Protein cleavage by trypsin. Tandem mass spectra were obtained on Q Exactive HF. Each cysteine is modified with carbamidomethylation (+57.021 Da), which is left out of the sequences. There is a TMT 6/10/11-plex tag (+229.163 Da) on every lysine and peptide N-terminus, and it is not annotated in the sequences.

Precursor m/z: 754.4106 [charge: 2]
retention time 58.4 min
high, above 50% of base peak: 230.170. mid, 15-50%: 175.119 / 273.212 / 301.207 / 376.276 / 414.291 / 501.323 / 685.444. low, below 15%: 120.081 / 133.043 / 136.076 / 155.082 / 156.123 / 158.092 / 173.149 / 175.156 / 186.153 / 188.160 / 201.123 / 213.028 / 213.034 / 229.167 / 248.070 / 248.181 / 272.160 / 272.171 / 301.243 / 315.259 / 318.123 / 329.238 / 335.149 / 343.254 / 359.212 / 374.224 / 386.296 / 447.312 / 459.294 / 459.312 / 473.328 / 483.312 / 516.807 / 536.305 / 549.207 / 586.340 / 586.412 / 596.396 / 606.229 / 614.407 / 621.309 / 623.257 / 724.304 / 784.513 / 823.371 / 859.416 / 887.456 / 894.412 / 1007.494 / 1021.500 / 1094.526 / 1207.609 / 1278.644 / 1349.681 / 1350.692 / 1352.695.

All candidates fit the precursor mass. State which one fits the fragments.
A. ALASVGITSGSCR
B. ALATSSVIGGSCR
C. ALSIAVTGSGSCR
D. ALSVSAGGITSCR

Option C: ALSIAVTGSGSCR.

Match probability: 0.99
Fragment matches: 230.170 [whole tag], 301.207 [b1], 501.323 [b3], 414.291 [b2], 273.212 [a1], 685.444 [b5], 175.119 [y1], 614.407 [b4], 1094.526 [y11], 158.092 [y1-17], 894.412 [y9], 1207.609 [y12], 318.123 [y2-17], 473.328 [a3], 784.513 [b6], 724.304 [y7], 606.229 [y6-17], 586.412 [a4], 623.257 [y6], 386.296 [a2], 596.396 [b4-18], 133.043 [C(cam) immonium], 201.123 [internal-LS], 823.371 [y8], 248.070 [internal-SC], 1007.494 [y10], 483.312 [b3-18], 272.160 [internal-SIA], 335.149 [y2], 549.207 [y5-17]